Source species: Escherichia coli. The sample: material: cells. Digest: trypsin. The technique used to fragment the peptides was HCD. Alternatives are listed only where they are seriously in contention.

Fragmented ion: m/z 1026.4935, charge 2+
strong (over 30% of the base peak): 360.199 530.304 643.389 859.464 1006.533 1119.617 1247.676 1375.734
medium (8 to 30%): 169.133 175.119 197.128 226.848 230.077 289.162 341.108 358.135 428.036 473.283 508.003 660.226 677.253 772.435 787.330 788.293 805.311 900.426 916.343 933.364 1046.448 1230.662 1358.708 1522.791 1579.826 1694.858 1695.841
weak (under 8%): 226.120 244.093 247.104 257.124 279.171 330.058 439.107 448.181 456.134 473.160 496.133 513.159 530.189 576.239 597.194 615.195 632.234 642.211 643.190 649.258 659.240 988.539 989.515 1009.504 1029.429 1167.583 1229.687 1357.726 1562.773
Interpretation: DNQDGFQQLFSELGIANR (prob. 0.99)
Theoretical neutral mass: 2050.9708 Da
Precursor mass error: +0.8 ppm
Backbone bonds with an ion: 16 of 17
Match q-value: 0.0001
Observed mass: 2050.972 Da
Annotation: y1 (175.119) | b2 (230.077) | internal QD (244.093) | internal QQ (257.124) | y2 (289.162) | b3-17 (341.108) | b3 (358.135) | y3 (360.199) | internal QDGF (448.181) | b4-17 (456.134) | b4 (473.160) | y4 (473.283) | b5-17 (513.159) | b5 (530.189) | y5 (530.304) | y6 (643.389) | a6 (649.258) | b6-18 (659.240) | b6-17 (660.226) | b6 (677.253) | y7 (772.435) | b7 (805.311) | y8 (859.464) | b8-17 (916.343) | b8 (933.364) | y9 (1006.533) | b9-17 (1029.429) | b9 (1046.448) | y10 (1119.617) | y11 (1247.676) | y12-18 (1357.726) | y12-17 (1358.708) | y12 (1375.734) | y13 (1522.791) | y14 (1579.826) | y15 (1694.858)